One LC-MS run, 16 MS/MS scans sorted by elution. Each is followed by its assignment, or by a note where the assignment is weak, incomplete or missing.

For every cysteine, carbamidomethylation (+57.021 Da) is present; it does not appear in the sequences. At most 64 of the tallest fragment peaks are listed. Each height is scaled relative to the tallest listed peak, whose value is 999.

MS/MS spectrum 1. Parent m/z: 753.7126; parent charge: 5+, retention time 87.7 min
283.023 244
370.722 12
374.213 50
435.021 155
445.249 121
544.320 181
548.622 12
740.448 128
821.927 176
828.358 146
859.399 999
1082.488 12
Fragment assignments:
| m/z | ion |
|---|---|
| 370.722 | y7 2+ |
| 374.213 | y3 |
| 445.249 | y4 |
| 544.320 | y5 |
| 740.448 | y7 |
Leading candidate: AAAAKEESDDDEEESESGDDEEEAESGPDPVVAAQR isolated at M+1
Confidence in the match: 0.60
Not ruled out: anything else, 0.40

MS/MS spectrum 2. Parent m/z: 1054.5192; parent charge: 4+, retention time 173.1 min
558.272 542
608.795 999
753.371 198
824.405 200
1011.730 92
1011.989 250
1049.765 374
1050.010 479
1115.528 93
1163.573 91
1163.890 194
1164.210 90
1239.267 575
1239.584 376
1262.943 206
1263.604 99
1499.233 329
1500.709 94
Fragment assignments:
| m/z | ion |
|---|---|
| 558.272 | y10 2+ |
| 608.795 | y11 2+ |
| 753.371 | y6 |
| 824.405 | y7 |
| 1049.765 | precursor-NH3 4+ |
| 1050.010 | precursor-NH3 4+ M+1 |
| 1115.528 | y10 |
| 1499.233 | b29 2+ |
Leading candidate: VAAGEAGGITQHIGAYHVETDRGMVTFLDTPGHAAFTQMR isolated at M+2
Confidence in the match: 0.60
Not ruled out: anything else, 0.40

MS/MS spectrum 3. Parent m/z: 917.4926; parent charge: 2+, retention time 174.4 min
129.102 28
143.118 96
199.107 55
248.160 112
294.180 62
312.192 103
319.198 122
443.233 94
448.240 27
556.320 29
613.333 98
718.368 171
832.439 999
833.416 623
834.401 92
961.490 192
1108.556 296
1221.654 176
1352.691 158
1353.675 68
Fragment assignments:
| m/z | ion |
|---|---|
| 129.102 | y1-H2O |
| 143.118 | a2 |
| 199.107 | internal-PT |
| 248.160 | y2 |
| 294.180 | internal-IPT-H2O |
| 312.192 | internal-IPT |
| 319.198 | y3 |
| 443.233 | internal-PTLM |
| 448.240 | y4 |
| 556.320 | internal-PTLML |
| 613.333 | b6 |
| 718.368 | y7 |
| 832.439 | y15 2+ |
| 833.416 | y8 |
| 961.490 | y9 |
| 1108.556 | y10 |
| 1221.654 | y11 |
| 1352.691 | y12 |
Leading candidate: GIPTLMLFKN[Deamidated]GNVEATK
Confidence in the match: 0.95

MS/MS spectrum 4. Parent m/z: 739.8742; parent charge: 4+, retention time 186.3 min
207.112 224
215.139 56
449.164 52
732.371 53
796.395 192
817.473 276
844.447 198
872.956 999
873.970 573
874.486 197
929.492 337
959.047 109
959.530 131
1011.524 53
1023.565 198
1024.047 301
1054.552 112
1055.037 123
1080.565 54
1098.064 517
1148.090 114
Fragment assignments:
| m/z | ion |
|---|---|
| 215.139 | b2 |
| 449.164 | internal-N[Deamidated]GFE |
| 732.371 | y20 3+ |
| 844.447 | y15 2+ |
| 872.956 | y16 2+ |
| 929.492 | y17 2+ |
| 1054.552 | y19 2+ |
| 1098.064 | y20 2+ |
Leading candidate: LTN[Deamidated]GFEVSSYIGGEGHNLQEHSVVLIR
Confidence in the match: 0.55
Not ruled out: anything else, 0.45

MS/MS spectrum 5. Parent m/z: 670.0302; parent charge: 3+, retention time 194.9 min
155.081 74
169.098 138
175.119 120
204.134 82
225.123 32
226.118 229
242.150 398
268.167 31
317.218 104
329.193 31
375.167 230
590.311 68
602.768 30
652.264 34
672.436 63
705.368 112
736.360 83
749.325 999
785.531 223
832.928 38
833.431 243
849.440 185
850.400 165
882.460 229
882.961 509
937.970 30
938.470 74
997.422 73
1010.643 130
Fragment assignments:
| m/z | ion |
|---|---|
| 155.081 | internal-PG |
| 175.119 | y1 |
| 226.118 | internal-PGA |
| 268.167 | internal-LPG |
| 375.167 | y6 2+ |
| 602.768 | y11-H2O 2+ |
| 652.264 | y5 |
| 672.436 | b6 |
| 749.325 | y6 |
| 785.531 | b7 |
| 1010.643 | b10 |
Leading candidate: KVLIFALPGAFTPTCSER isolated at M+1
Confidence in the match: 0.85
Not ruled out: anything else, 0.15

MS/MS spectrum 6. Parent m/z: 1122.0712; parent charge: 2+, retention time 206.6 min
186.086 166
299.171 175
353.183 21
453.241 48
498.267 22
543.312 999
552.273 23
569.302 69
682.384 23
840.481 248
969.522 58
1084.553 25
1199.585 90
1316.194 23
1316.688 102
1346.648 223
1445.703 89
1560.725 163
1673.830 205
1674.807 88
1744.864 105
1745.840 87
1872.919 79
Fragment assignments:
| m/z | ion |
|---|---|
| 186.086 | b2 |
| 299.171 | b3 |
| 353.183 | b4-NH3 |
| 498.267 | b6 |
| 543.312 | y5 |
| 552.273 | b7-NH3 |
| 569.302 | b7 |
| 682.384 | b8 |
| 840.481 | y8 |
| 969.522 | y9 |
| 1084.553 | y10 |
| 1199.585 | y11 |
| 1346.648 | y12 |
| 1445.703 | y13 |
| 1560.725 | y14 |
| 1673.830 | y15 |
| 1744.864 | y16 |
| 1872.919 | y18 |
Leading candidate: GQLAGAALDVFDDEPTVPDALK isolated at M+1
Confidence in the match: 0.99

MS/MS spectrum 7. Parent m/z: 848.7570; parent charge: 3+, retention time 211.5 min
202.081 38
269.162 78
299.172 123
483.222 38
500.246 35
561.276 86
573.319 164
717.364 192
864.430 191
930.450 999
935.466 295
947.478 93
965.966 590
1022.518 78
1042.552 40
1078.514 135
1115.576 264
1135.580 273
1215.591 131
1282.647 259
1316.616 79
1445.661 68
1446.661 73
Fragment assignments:
| m/z | ion |
|---|---|
| 202.081 | b3 |
| 299.172 | internal-INA |
| 483.222 | b6-NH3 |
| 500.246 | b6 |
| 573.319 | y5 |
| 930.450 | y17 2+ |
| 947.478 | y9 |
| 965.966 | y18 2+ |
| 1022.518 | y19 2+ |
| 1078.514 | y10 |
| 1215.591 | y11 |
| 1316.616 | y12 |
| 1445.661 | y13 |
| 1446.661 | y13 M+1 |
Leading candidate: GGSINAIAPGFIETHMTAAMPMGLR isolated at M+1
Confidence in the match: 0.90

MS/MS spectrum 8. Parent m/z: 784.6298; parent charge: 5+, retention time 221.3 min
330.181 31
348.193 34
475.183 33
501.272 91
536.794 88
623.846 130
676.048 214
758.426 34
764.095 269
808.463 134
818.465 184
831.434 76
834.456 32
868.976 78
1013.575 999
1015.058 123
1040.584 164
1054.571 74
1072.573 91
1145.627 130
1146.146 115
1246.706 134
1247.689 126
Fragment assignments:
| m/z | ion |
|---|---|
| 330.181 | b3-H2O |
| 348.193 | b3 |
| 623.846 | y12 2+ |
| 676.048 | y19 3+ |
| 808.463 | y7 |
| 831.434 | b9 |
| 1013.575 | y19 2+ |
| 1054.571 | b12-H2O |
| 1072.573 | b12 |
| 1246.706 | y12 |
Leading candidate: VFTVGGAQAVAALAYGTESVPQVDKIVGPGNIYVATAKR isolated at M+1
Confidence in the match: 0.60
Not ruled out: anything else, 0.40

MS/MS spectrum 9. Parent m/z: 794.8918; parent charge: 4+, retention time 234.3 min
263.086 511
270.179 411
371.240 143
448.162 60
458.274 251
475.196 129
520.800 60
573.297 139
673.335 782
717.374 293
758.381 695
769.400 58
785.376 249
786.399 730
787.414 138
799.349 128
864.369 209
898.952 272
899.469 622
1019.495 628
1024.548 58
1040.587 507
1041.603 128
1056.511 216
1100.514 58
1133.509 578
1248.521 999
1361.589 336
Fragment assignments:
| m/z | ion |
|---|---|
| 371.240 | y3 |
| 458.274 | y4 |
| 475.196 | b4 |
| 573.297 | y5 |
| 673.335 | b6 |
| 758.381 | y7 |
| 769.400 | b7-NH3 |
| 1133.509 | y10 |
| 1248.521 | y11 |
| 1361.589 | y12 |
Leading candidate: TCNVVVLLSGSGSNLQALIDSCQGQDSPVR isolated at M+2
Confidence in the match: 0.60
Not ruled out: TCNVVVLLSGSGSN[Deamidated]LQALIDSCQGQDSPVR isolated at M+1, 0.25; TCNVVVLLSGSGSNLQ[Deamidated]ALIDSCQGQDSPVR isolated at M+1, 0.05

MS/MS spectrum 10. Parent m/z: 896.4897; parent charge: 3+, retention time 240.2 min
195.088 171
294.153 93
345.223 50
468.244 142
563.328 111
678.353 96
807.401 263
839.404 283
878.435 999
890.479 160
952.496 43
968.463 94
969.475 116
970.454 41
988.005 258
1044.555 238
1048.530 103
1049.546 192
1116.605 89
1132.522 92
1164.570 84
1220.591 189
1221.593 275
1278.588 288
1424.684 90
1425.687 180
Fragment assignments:
| m/z | ion |
|---|---|
| 345.223 | y3 |
| 468.244 | b4-H2O |
| 839.404 | y15 2+ |
| 890.479 | precursor-NH3 3+ |
| 952.496 | y17 2+ |
| 988.005 | y18 2+ |
| 1044.555 | y19 2+ |
| 1116.605 | y10 |
Leading candidate: ELKDIIAILGM[Oxidation]DELSEADKQLVAR isolated at M+1
Confidence in the match: 0.80
Not ruled out: ELKDIIAILGMDELSESDKQLVAR isolated at M+1, 0.05

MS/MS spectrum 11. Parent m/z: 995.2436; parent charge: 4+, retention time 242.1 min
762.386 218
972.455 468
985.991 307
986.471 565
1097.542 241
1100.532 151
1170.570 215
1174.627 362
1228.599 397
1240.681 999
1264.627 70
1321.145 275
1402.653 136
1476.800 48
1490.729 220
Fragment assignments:
| m/z | ion |
|---|---|
| 762.386 | b14 2+ |
| 1170.570 | y21 2+ |
| 1174.627 | b11 |
| 1240.681 | y11 |
| 1321.145 | y24 2+ |
| 1402.653 | y25 2+ |
| 1476.800 | y13 |
Leading candidate: AIQLHPLVCAAYN[Deamidated]ADFDGDQMAVHVPLTLEAQLEAR
Confidence in the match: 0.30
Not ruled out: AIQLHPLVCAAYNADFDGDQ[Deamidated]MAVHVPLTLEAQLEAR, 0.15; AIQLHPLVCAAYNADFDGDQMAVHVPLTLEAQLEAR isolated at M+1, 0.10; anything else, 0.45

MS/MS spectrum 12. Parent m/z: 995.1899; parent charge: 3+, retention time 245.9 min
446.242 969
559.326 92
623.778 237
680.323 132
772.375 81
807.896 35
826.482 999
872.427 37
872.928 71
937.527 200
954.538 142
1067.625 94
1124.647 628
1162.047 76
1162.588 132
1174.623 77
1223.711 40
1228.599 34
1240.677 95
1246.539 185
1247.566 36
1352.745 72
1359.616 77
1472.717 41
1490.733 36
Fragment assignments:
| m/z | ion |
|---|---|
| 446.242 | y4 |
| 559.326 | y5 |
| 826.482 | y8 |
| 954.538 | y9 |
| 1067.625 | y10 |
| 1124.647 | y11 |
| 1223.711 | y12 |
| 1352.745 | y13 |
Leading candidate: WREM[Oxidation]TQGEIDILAAEVGLQPVALPAMK isolated at M+1
Confidence in the match: 0.90

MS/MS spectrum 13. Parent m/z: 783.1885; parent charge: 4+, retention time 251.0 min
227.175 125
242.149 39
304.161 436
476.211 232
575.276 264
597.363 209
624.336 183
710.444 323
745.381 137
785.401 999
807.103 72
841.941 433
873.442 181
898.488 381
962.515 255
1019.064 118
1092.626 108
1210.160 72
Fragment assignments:
| m/z | ion |
|---|---|
| 227.175 | b2 |
| 242.149 | internal-LQ |
| 304.161 | y2 |
| 476.211 | y4 |
| 575.276 | y5 |
| 597.363 | b6 |
| 624.336 | internal-PEGVLQ |
| 710.444 | b7 |
| 745.381 | y7 |
| 785.401 | y16 2+ |
| 807.103 | y24 3+ |
| 841.941 | y17 2+ |
| 873.442 | y9 |
| 898.488 | y18 2+ |
| 962.515 | y19 2+ |
| 1019.064 | y20 2+ |
| 1092.626 | b11 |
| 1210.160 | y24 2+ |
Leading candidate: LLLEAGIPEGVLQLLPGRGETVGAGLVGDER isolated at M+1
Confidence in the match: 0.90

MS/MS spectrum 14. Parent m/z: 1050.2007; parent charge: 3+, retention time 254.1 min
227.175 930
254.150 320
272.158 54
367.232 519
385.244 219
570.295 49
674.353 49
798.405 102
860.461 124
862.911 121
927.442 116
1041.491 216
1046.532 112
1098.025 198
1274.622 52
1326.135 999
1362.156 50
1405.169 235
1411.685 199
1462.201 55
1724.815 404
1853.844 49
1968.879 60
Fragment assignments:
| m/z | ion |
|---|---|
| 227.175 | b2 |
| 254.150 | internal-LSA-H2O |
| 272.158 | internal-LSA |
| 385.244 | internal-LLSA |
| 570.295 | internal-PDMLL |
| 674.353 | y5 |
| 860.461 | y7 |
| 862.911 | y15 2+ |
| 927.442 | y16 2+ |
| 1041.491 | y18 2+ |
| 1046.532 | y9 |
| 1098.025 | y19 2+ |
| 1274.622 | y11 |
| 1326.135 | y23 2+ |
| 1405.169 | y25 2+ |
| 1411.685 | y12 |
| 1724.815 | y15 |
| 1853.844 | y16 |
| 1968.879 | y17 |
Leading candidate: LLLSAPDMLLLDEPTN[Deamidated]HLDADSVAWLER
Confidence in the match: 0.85
Not ruled out: anything else, 0.15

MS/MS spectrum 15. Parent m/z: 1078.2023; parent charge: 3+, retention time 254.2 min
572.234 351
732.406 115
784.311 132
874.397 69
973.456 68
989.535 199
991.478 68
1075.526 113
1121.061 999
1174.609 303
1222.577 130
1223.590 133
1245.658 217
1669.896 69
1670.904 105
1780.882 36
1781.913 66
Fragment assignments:
| m/z | ion |
|---|---|
| 572.234 | internal-PPFDD |
| 732.406 | y6 |
| 874.397 | b9-H2O |
| 973.456 | b10-H2O |
| 989.535 | y9 |
| 991.478 | b10 |
| 1121.061 | y21 2+ |
| 1174.609 | y11 |
| 1245.658 | y12 |
| 1669.896 | y16 |
| 1670.904 | y16 M+1 |
Leading candidate: LADSEGATFVPPFDDPDVIAGQGTVAMEILR isolated at M+1
Confidence in the match: 0.60
Not ruled out: anything else, 0.40

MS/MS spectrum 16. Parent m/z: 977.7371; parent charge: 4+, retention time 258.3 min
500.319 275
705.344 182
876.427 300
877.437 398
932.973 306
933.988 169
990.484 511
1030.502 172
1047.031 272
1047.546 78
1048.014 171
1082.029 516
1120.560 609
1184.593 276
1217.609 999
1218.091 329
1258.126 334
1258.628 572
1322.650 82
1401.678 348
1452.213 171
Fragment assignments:
| m/z | ion |
|---|---|
| 500.319 | y4 |
| 705.344 | b6 |
| 876.427 | y15 2+ |
| 932.973 | y16 2+ |
| 990.484 | y17 2+ |
| 1047.031 | y18 2+ |
| 1120.560 | y19 2+ |
| 1184.593 | y20 2+ |
| 1258.126 | y21 2+ |
| 1258.628 | y21 2+ M+1 |
Leading candidate: FSEELVLWTSAQFQFIDLPDRFCTGSSIMPQKK isolated at M+2
Confidence in the match: 0.55
Not ruled out: FSEELVLWTSAQ[Deamidated]FQFIDLPDRFCTGSSIMPQKK isolated at M+1, 0.30

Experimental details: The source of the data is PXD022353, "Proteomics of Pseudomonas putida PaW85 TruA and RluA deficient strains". Taxon: Pseudomonas putida KT2440. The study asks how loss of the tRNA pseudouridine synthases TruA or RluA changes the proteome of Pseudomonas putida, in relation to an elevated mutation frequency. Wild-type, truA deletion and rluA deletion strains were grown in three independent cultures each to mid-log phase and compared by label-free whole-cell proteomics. Sample conditions: strain: PaW85 (KT2440 isogenic); material: whole cells; genotype: truA deletion; medium: M9 glucose + casamino acids; time: mid-log phase. Protein cleavage by trypsin. The instrument used was LTQ Orbitrap XL.